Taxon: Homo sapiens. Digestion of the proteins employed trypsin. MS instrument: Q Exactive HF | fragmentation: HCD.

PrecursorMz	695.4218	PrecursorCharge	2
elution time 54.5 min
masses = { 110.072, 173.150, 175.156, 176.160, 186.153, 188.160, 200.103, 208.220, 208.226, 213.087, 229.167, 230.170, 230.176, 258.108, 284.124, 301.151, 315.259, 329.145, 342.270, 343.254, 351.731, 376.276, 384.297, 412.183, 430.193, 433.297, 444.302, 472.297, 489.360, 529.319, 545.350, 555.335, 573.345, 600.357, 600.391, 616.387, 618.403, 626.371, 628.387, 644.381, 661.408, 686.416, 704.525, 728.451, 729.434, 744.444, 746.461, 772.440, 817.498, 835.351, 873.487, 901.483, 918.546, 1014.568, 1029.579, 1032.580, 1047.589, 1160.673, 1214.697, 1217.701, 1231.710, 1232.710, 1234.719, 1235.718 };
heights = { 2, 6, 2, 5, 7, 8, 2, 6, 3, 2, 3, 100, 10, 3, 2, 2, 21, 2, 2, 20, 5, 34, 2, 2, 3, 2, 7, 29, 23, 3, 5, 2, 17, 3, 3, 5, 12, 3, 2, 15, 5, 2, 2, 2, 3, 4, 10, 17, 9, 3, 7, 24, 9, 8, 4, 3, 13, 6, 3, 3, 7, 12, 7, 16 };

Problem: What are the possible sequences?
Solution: [+229.1629]-IETAQELK[+229.1629] 0.99

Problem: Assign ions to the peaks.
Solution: 200.103: AQ internal, 230.170: cleaved tag, 258.108: QE internal, 301.151: TAQ internal, 315.259: a1, 329.145: AQE internal, 343.254: b1, 376.276: y1, 430.193: ETAQ internal, 444.302: a2, 472.297: b2, 489.360: y2, 545.350: a3, 555.335: b3-H2O, 573.345: b3, 600.391: y3-H2O, 616.387: a4, 618.403: y3, 626.371: b4-H2O, 644.381: b4, 686.416: prec-H2O²⁺, 728.451: y4-H2O, 729.434: y4-NH3, 744.444: a5, 746.461: y4, 772.440: b5, 817.498: y5, 873.487: a6, 901.483: b6, 918.546: y6, 1014.568: b7, 1029.579: y7-H2O, 1047.589: y7

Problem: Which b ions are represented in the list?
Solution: b1, b2, b3, b4, b5, b6 and b7.

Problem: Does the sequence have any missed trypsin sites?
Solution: Missed sites: 0.